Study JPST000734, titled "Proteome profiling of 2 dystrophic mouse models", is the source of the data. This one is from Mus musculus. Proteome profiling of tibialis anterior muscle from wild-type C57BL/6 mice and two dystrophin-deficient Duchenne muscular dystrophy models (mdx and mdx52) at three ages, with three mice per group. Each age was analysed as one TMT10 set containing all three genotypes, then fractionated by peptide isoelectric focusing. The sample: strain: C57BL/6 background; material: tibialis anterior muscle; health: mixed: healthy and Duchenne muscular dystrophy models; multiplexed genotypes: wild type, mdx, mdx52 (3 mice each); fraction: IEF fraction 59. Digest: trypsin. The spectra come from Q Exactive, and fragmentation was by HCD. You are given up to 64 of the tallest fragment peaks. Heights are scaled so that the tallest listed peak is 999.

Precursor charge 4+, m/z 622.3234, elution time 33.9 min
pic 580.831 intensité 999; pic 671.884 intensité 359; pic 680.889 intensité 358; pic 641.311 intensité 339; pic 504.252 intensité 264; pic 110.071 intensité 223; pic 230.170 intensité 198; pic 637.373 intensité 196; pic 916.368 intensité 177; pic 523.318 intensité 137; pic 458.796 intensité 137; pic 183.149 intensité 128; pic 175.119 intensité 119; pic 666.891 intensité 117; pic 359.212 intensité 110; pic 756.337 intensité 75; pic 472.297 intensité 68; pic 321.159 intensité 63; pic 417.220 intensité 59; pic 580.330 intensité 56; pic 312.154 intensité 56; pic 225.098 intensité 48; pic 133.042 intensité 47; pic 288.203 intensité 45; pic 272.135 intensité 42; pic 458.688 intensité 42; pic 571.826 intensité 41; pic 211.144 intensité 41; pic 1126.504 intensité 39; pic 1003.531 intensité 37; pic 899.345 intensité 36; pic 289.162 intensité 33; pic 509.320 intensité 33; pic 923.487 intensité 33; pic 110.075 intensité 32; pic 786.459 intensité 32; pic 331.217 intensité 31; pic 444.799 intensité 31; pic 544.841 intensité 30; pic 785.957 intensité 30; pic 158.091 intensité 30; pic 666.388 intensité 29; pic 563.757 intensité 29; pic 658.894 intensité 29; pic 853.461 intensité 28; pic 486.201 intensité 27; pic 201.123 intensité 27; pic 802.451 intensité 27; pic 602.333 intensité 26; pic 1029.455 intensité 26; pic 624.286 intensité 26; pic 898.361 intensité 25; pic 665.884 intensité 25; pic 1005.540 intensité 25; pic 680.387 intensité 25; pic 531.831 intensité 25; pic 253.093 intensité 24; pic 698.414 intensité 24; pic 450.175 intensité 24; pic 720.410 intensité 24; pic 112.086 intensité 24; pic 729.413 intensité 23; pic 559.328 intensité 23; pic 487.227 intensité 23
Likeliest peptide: (tmt)-ELSK(tmt)EDLSPIC(cam)DHSQNR (confidence 99%)
Chemical formula: C98[13C]8H174N28[15N]2O36S | Error: +0.3 ppm | Intensity explained: 89% | Species: Mus musculus | Measured neutral mass: 2485.264 Da
Peak assignments:
pic 580.831 intensité 999 [b6^2+]; pic 671.884 intensité 359 [b8-H2O^2+]; pic 680.889 intensité 358 [b8^2+]; pic 641.311 intensité 339 [y5]; pic 504.252 intensité 264 [y4]; pic 110.071 intensité 223 [imm. H]; pic 230.170 intensité 198 [intact tag]; pic 637.373 intensité 196 [b7^2+]; pic 916.368 intensité 177 [y7]; pic 523.318 intensité 137 [b5^2+]; pic 458.796 intensité 137 [b4^2+]; pic 183.149 intensité 128 [internal PI-CO]; pic 175.119 intensité 119 [y1]; pic 666.891 intensité 117 [unknown]; pic 359.212 intensité 110 [b1]; pic 756.337 intensité 75 [y6]; pic 472.297 intensité 68 [b2]; pic 321.159 intensité 63 [y5^2+]; pic 417.220 intensité 59 [y3]; pic 580.330 intensité 56 [unknown]; pic 312.154 intensité 56 [y5-H2O^2+]; pic 225.098 intensité 48 [internal HS]; pic 133.042 intensité 47 [imm. C(cam)]; pic 288.203 intensité 45 [unknown]; pic 272.135 intensité 42 [y2-NH3]; pic 458.688 intensité 42 [y7^2+]; pic 571.826 intensité 41 [b6-H2O^2+]; pic 211.144 intensité 41 [internal PI]; pic 1126.504 intensité 39 [y9]; pic 1003.531 intensité 37 [unknown]; pic 899.345 intensité 36 [y7-NH3]; pic 289.162 intensité 33 [y2]; pic 509.320 intensité 33 [unknown]; pic 923.487 intensité 33 [b12^2+]; pic 110.075 intensité 32 [unknown]; pic 786.459 intensité 32 [b10^2+ iso1]; pic 331.217 intensité 31 [a1]; pic 444.799 intensité 31 [unknown]; pic 544.841 intensité 30 [unknown]; pic 785.957 intensité 30 [b10^2+]; pic 158.091 intensité 30 [y1-NH3]; pic 666.388 intensité 29 [unknown]; pic 563.757 intensité 29 [y9^2+]; pic 658.894 intensité 29 [unknown]; pic 853.461 intensité 28 [unknown]; pic 486.201 intensité 27 [internal PIC(cam)D]; pic 201.123 intensité 27 [internal LS]; pic 802.451 intensité 27 [unknown]; pic 602.333 intensité 26 [internal K(tmt)ED]; pic 1029.455 intensité 26 [y8]; pic 624.286 intensité 26 [y5-NH3]; pic 898.361 intensité 25 [y7-H2O]; pic 665.884 intensité 25 [unknown]; pic 1005.540 intensité 25 [unknown]; pic 680.387 intensité 25 [unknown]; pic 531.831 intensité 25 [unknown]; pic 253.093 intensité 24 [internal DH]; pic 698.414 intensité 24 [unknown]; pic 450.175 intensité 24 [y7-NH3^2+]; pic 720.410 intensité 24 [b9-H2O^2+]; pic 112.086 intensité 24 [imm. R-NH3]; pic 729.413 intensité 23 [b9^2+]; pic 559.328 intensité 23 [b3]; pic 487.227 intensité 23 [y4-NH3]